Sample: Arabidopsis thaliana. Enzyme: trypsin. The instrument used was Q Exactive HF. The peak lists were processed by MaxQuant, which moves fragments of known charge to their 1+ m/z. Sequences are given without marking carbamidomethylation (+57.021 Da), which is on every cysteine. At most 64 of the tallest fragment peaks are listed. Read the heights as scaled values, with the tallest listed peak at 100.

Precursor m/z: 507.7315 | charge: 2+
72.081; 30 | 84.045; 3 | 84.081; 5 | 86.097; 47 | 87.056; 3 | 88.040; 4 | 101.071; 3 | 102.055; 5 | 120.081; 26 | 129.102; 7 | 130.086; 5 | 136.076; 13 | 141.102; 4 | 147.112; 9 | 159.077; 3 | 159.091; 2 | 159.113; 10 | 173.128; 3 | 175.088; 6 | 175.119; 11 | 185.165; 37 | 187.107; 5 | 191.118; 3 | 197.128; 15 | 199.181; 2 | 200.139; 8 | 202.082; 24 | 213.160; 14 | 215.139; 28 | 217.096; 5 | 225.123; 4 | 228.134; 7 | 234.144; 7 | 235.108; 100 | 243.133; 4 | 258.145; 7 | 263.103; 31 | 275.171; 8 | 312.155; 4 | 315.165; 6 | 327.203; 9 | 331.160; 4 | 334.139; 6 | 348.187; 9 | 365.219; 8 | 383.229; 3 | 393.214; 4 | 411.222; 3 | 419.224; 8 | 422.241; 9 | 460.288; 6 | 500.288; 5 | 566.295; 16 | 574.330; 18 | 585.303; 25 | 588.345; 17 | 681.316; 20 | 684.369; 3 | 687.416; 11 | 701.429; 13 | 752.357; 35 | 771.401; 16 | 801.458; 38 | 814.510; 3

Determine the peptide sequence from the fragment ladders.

Precursor (2+) at m/z 507.7315: neutral mass 1013.448 Da.

From the C-terminus, the y series, with water plus one proton (19.018) as its origin:
y1 147.112: +128.094 = K
y2 234.144: +87.032 = S
y3 348.187: +114.043 = N
y4 419.224: +71.037 = A
y5 566.295: +147.071 = F
y6 681.316: +115.021 = D
y7 752.357: +71.041 = A
Spacing between the final y ion and MH+: 262.10 = tentatively D + F, or M + M, order unknown

b series, N-terminal end first, starting from the mass of a proton (1.007):
b2 263.103: +262.096 = tentatively D + F, or M + M, order unknown
b3 334.139: +71.036 = A

Putting the steps together: [262.096 Da]ADFANSK. This is not a full sequence.

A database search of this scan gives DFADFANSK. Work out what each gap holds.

The gap of 262.096 is DF, calculated 262.095.
The peptide's calculated mass is 1013.445 Da.

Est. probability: 99%
What each peak is: {"imm K-NH3": 84.081, "imm N": 87.056, "a1": 88.040, "imm F": 120.081, "y1-H2O": 129.102, "y1-NH3": 130.086, "y1": 147.112, "y2": 234.144, "a2": 235.108, "b2": 263.103, "y3-NH3": 331.160, "b3": 334.139, "y3": 348.187, "y4": 419.224, "y5": 566.295, "y6": 681.316, "y7": 752.357}